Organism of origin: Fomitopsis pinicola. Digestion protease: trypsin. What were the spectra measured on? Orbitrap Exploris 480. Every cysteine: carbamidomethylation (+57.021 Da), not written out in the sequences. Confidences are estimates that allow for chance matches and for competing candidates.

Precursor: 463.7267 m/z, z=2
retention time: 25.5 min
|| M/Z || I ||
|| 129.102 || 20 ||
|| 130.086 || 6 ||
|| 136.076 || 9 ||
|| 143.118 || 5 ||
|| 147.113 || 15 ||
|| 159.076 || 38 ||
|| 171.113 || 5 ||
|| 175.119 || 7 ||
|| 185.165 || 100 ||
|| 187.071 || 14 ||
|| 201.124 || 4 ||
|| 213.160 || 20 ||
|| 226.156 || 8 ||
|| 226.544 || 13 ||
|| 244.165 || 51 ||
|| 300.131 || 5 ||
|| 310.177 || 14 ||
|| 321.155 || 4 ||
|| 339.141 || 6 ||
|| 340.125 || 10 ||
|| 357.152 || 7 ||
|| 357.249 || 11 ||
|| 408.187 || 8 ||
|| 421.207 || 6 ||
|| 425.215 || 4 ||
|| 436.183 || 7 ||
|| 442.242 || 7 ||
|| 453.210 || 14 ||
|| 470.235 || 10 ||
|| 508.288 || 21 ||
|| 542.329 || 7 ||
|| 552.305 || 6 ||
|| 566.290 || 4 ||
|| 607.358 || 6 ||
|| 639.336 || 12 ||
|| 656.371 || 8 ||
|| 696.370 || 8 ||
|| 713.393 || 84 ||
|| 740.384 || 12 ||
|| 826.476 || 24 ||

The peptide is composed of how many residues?
Length: 8 residues.

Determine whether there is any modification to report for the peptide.
No modifications to list.

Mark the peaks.
147.11: y1+, 310.18: y2+, 552.31: y4+, 639.34: y5+, 740.38: y6+, 187.07: b2+, 129.10: y1-H2O+, 130.09: y1-NH3+, 421.21: y3-H2O+, 159.08: a2+, 136.08: imm Y

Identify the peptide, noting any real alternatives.
1) DATSLEYK (0.99)